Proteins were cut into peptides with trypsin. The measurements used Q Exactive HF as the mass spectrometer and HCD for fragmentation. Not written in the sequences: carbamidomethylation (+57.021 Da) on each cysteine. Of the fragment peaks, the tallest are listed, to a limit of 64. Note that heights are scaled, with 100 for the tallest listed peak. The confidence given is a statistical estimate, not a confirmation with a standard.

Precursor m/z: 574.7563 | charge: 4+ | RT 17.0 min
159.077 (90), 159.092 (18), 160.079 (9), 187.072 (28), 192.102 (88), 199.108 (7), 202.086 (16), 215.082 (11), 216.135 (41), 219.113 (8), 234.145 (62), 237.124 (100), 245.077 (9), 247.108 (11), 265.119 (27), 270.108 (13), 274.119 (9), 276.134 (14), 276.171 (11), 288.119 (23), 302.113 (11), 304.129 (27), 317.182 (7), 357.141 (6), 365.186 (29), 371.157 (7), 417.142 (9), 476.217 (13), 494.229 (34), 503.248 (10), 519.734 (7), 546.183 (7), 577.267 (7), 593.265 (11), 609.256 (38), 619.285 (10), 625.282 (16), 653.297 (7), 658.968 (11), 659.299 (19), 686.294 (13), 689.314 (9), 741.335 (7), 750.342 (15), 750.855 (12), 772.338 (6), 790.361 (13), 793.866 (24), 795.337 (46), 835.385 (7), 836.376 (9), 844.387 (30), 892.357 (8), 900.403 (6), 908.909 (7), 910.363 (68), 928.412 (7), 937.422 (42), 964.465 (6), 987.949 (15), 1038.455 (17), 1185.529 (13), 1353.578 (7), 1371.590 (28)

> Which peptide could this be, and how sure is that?
GTYTGETSKGEFKDWDEMSK (99%)

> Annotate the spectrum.
  234.145 y2
  365.186 y3
  494.229 y4
  795.337 y6
  910.363 y7
  1038.455 y8
  519.734 y8^2
  1185.529 y9
  593.265 y9^2
  1371.590 y11
  686.294 y11^2
  750.342 y12^2
  793.866 y13^2
  908.909 y15^2
  937.422 y16^2
  625.282 y16^3
  987.949 y17^2
  658.968 y17^3
  159.077 b2
  609.256 b6
  844.387 b15^2
  216.135 y2-18
  476.217 y4-18
  892.357 y7-18
  1353.578 y11-18
  741.335 y12-18^2
  900.403 y15-17^2
  928.412 y16-18^2
  304.129 b3-18
  835.385 b15-18^2
  187.072 int GE
  237.124 int TY-28
  245.077 int DE
  247.108 int TY-18
  265.119 int TY
  270.108 int TGE-18
  274.119 int DW-28
  276.171 int FK
  288.119 int TGE
  302.113 int DW
  317.182 int TSK
  417.142 int DWD
  546.183 int DWDE
  159.092 W immonium
  160.079 b2 isotope
  659.299 y17^3 isotope

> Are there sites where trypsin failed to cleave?
2: after K9 and K13.

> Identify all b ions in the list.
b2, b6 and b15.